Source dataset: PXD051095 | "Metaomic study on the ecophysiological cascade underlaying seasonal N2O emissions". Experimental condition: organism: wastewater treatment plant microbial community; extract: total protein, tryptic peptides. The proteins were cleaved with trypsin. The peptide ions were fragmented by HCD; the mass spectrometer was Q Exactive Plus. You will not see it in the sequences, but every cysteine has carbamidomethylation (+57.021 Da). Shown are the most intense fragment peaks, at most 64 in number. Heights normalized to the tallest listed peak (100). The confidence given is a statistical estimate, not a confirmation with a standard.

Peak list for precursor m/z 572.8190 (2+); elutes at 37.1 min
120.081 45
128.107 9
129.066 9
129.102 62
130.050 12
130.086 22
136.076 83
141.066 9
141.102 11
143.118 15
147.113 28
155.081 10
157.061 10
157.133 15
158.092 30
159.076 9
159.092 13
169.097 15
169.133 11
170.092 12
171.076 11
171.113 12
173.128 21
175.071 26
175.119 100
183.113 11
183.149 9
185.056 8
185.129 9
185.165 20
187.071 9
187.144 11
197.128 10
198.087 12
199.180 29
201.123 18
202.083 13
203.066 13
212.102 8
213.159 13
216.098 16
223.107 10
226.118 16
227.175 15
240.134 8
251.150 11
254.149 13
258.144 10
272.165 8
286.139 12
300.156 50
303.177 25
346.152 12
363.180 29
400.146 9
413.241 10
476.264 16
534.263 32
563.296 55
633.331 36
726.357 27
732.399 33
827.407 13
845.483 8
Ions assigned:
158.092 → y1-NH3
159.076 → a2
175.119 → y1
187.071 → b2
240.134 → int(VGT-H2O)
258.144 → int(VGT)
300.156 → b3
413.241 → b4
534.263 → y5
633.331 → y6
732.399 → y7
845.483 → y8
Peptide matches:
1. ADLLVVGTSNR, 0.99
Error: -1.2 ppm | Matched intensity: 27% | Bonds covered: 6 of 10 | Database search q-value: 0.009